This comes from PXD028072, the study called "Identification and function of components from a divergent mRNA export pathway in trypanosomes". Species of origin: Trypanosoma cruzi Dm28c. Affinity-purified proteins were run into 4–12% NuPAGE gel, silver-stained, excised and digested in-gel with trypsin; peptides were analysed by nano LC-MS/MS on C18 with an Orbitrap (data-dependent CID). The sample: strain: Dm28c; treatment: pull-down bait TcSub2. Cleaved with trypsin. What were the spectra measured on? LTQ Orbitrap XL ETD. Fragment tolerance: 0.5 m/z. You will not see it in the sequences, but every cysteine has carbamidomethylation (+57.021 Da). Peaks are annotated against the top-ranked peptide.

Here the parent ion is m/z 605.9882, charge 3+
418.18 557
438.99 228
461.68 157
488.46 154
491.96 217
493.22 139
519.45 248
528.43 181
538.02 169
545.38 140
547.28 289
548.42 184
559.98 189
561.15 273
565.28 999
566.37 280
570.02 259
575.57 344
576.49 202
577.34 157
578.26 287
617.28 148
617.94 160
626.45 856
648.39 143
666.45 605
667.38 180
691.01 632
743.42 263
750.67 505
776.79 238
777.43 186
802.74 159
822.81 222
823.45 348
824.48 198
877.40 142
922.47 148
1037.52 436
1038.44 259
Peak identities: 418.18 [y4]; 565.28 [y5 +F]; 666.45 [y6 +T]; 823.45 [b8]; 922.47 [b9 +V]; 461.68 [b9++]; 1037.52 [b10 +D]; 519.45 [b10++]; 575.57 [b11++ +L]; 626.45 [b12++ +T]; 750.67 [b14++ +FT]; 648.39 [y6-H2O]; 877.40 [y8-NH3]; 488.46 [y9-H2O++]; 691.01 [b13-H2O++]; 547.28 [y5-H2O or y10++]; 566.37 [y5 isotope]; 667.38 [y6 isotope]; 824.48 [b8 isotope]; 1038.44 [b10 isotope]
Peptide: (fo)-VPTPDVSVVDLTFTAAR
How sure: 0.55
Could also be: VPTPDVS(fo)VVDLTFTAAR (0.15); VPT(fo)PDVSVVDLTFTAAR (0.15)
The fragments leave the site open.
Observed mass: 1814.943 Da